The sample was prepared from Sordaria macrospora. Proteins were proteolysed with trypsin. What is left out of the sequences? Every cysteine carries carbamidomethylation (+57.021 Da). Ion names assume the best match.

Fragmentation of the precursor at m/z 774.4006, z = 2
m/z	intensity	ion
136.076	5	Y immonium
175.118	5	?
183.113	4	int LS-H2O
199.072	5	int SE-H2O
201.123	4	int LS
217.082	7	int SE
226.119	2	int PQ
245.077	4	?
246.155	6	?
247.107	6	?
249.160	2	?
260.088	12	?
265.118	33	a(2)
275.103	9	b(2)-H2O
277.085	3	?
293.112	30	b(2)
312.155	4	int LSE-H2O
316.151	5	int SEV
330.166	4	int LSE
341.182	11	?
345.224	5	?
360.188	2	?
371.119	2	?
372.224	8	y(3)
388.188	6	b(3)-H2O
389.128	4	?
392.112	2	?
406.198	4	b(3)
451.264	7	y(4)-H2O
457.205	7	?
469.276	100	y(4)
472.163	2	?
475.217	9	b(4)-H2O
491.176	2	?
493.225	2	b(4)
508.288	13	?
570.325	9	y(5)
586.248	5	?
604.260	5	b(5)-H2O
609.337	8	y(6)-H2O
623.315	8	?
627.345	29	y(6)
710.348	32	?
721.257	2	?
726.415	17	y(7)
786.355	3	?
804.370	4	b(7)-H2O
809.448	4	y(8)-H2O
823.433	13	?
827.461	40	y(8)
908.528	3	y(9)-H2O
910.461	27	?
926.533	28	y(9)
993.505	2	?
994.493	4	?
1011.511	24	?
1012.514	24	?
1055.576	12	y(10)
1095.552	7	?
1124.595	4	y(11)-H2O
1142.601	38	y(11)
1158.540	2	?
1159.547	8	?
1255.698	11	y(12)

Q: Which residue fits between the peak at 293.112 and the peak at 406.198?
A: Gap 113.086: leucine or isoleucine (L/I), residue mass 113.084.

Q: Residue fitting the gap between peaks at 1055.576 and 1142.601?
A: Gap: 87.025 | Match: serine (S) | Residue mass: 87.032

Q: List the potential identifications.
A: EYLSEVTVGTPPQK, 0.99
Further peaks fit a co-eluting peptide: SGDEM[+15.9949]TSLSDYVAR (2+), giving 175.118 = y(1), 246.155 = y(2), 260.088 = b(3), 345.224 = y(3), 389.128 = b(4), 508.288 = y(4), 623.315 = y(5), 710.348 = y(6), 823.433 = y(7), 910.461 = y(8), 1011.511 = y(9), 1158.540 = y(10)